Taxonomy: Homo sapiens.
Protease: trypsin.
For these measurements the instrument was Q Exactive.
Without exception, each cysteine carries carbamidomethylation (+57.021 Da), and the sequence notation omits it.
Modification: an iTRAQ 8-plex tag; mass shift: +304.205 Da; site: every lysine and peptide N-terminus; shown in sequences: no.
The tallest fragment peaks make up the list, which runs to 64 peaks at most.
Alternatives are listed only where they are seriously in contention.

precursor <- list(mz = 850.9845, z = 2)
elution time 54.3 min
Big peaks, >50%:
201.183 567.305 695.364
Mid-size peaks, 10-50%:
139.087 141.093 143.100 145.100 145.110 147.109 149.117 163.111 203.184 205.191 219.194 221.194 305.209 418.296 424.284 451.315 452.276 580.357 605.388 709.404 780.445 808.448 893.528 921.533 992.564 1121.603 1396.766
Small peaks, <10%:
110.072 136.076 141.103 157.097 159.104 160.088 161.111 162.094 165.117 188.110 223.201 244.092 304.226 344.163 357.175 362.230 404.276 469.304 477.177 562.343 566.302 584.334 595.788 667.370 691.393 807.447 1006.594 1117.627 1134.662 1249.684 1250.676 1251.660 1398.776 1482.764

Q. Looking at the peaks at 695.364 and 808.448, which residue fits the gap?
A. The gap is 113.084, which matches leucine or isoleucine (L/I), residue mass 113.084.

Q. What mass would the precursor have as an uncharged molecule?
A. The neutral mass is 1699.954 Da, from (m/z − 1.00728) × 2.

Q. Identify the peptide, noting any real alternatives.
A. FDQLLAEEK (confidence 0.99)

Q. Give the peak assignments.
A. {"244.09": "int. DQ", "305.21": "whole tag", "357.18": "int. DQL", "424.28": "a1", "451.32": "y1", "452.28": "b1", "562.34": "y2-H2O", "567.31": "b2", "580.36": "y2", "667.37": "a3", "691.39": "y3-H2O", "695.36": "b3", "709.40": "y3", "780.45": "y4", "808.45": "b4", "893.53": "y5", "921.53": "b5", "992.56": "b6", "1006.59": "y6", "1117.63": "y7-NH3", "1121.60": "b7", "1134.66": "y7", "1249.68": "y8", "1250.68": "b8"}

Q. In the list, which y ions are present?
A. y1, y2, y3, y4, y5, y6, y7 and y8.